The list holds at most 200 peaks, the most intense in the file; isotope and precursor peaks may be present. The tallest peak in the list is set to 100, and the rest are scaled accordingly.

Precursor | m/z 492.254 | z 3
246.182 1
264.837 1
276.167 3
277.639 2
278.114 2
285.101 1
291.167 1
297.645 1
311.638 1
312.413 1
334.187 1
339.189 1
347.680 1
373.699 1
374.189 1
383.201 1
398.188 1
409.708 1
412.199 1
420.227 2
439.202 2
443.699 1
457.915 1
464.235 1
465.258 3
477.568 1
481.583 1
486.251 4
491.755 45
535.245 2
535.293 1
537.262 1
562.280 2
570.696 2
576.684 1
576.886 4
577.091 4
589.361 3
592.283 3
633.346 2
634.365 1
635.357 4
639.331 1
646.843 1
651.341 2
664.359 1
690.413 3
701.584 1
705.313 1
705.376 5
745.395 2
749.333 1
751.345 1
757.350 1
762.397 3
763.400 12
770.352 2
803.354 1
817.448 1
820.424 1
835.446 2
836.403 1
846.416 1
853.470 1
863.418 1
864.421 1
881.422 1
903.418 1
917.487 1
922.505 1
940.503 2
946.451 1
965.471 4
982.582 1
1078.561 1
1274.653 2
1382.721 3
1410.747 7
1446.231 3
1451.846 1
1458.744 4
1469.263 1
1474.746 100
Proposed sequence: M(ox)HIHSYTK(hib)VTR
Reliability: 0.40
Competing matches: anything else (0.60)
Precursor neutral mass: 1473.740 Da
Marked peaks: 1474.746 p | 486.251 p-H2O+++ | 690.413 y5 | 589.361 y4 | 276.167 y2 | 940.503 y7 | 535.245 b4 | 443.699 b7++ | 664.359 y10++ | 853.470 y6 | 398.188 b3 | 334.187 b3-CH4SO | 311.638 b5++ | 285.101 b2 | 922.505 y7-H2O

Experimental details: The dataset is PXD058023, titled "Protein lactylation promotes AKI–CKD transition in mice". This one is from Mus musculus. Recorded for this sample: material: kidney. Cleavage enzyme: trypsin. Mass spectrometer: timsTOF Pro. Processing: isotope clusters collapsed and converted to charge 1; other peaks left as measured.